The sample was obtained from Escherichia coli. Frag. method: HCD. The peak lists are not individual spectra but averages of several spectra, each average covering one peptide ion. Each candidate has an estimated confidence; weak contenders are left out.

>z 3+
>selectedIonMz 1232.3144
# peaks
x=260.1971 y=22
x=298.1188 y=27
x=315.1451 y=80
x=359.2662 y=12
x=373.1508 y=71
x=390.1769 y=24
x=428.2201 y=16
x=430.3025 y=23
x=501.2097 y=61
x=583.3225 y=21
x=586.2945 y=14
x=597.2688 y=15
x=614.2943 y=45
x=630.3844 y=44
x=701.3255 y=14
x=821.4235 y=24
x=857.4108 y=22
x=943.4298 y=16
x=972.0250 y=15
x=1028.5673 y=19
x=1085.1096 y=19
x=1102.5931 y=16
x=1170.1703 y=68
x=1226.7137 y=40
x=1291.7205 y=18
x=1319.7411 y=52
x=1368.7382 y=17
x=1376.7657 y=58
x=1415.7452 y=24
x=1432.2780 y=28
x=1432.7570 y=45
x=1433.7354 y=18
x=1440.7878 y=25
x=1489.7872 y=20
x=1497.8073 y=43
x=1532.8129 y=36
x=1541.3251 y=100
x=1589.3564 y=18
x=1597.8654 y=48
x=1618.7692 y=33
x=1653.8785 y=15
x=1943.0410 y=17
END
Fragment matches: [(260.1971, "y2"), (315.1451, "int. WQ"), (359.2662, "y3"), (373.1508, "b3"), (430.3025, "y4"), (501.2097, "b4"), (586.2945, "a5"), (597.2688, "b5-NH3"), (614.2943, "b5"), (630.3844, "y6"), (701.3255, "b6"), (943.4298, "b8"), (972.0250, "y18++"), (1028.5673, "y19++"), (1085.1096, "y20++"), (1170.1703, "y22++"), (1226.7137, "y23++"), (1319.7411, "y25++"), (1376.7657, "y26++"), (1415.7452, "y13"), (1432.2780, "y27-NH3++"), (1432.7570, "y27-NH3++ isotope"), (1440.7878, "y27++"), (1497.8073, "y28++"), (1532.8129, "y29-NH3++"), (1541.3251, "y29++"), (1589.3564, "y30-NH3++"), (1597.8654, "y30++"), (1943.0410, "y18")]
Leading candidate: DAWQLSNQNGEIGLLLAETLIALNRSEDAEAVLK (prob. 0.99)
Mods: none; Molecular formula: C161H264N44O55; Theoretical neutral mass: 3693.9214 Da; Species: Escherichia coli; Residues whose order the peaks leave open: D1-W3, G10-E11, G13-L14, A17-I21, A22-D28, A29-E30, L33-K34